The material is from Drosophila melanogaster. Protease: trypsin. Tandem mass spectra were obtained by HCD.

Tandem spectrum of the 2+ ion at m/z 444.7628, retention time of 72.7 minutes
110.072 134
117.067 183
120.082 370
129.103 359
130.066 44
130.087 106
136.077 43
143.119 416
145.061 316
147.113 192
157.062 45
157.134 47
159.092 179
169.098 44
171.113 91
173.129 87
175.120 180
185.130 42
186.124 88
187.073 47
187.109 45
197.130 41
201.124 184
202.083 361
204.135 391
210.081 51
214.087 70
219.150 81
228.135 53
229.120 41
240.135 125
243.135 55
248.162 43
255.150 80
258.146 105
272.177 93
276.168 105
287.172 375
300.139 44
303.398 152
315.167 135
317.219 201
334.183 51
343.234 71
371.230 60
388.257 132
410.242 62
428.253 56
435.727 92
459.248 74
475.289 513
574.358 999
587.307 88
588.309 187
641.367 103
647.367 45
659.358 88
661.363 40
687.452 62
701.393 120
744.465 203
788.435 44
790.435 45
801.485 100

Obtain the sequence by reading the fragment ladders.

The precursor at m/z 444.7628, charge 2+, has a neutral mass of 887.511 Da.

Take water plus a proton (19.018) as the start and read the y series from the C-terminus:
y1 147.113: +128.095 = K
y2 204.135: +57.022 = G
y3 317.219: +113.084 = L/I
y4 388.257: +71.038 = A
y5 475.289: +87.032 = S
y6 574.358: +99.069 = V
y8 744.465: +170.107 = tentatively A + V, or G + L/I, order unknown
y9 801.485: +57.020 = G
What remains between the final y ion and the whole peptide (MH+)? 87.03 = S

b series, read from the N-terminus, beginning at a proton (1.007):
b2 145.061: +144.054 = tentatively G + S, order unknown
b3 202.083: +57.022 = G
b4 315.167: +113.084 = L/I

It matches SGGIVSAIGK, which is 887.508 Da by calculation. The masses do not tell L from I, so that choice is not read from the ladders.

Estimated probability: 0.99
Fragment annotation:
- y1, 147.113
- y2, 204.135
- y3, 317.219
- y4, 388.257
- y5, 475.289
- y6, 574.358
- y8, 744.465
- y9, 801.485
- b2, 145.061
- b3, 202.083
- b4, 315.167
- y1-H2O, 129.103
- y1-NH3, 130.087
- y2-H2O, 186.124
- y2-NH3, 187.109
- y4-NH3, 371.230
- a2, 117.067
- a4, 287.172
- internal-GI-CO, 143.119
- internal-AI-CO, 157.134
- internal-GI, 171.113
- internal-AI, 185.130
- internal-GGI, 228.135
- internal-VSA-H2O, 240.135
- internal-VSA, 258.146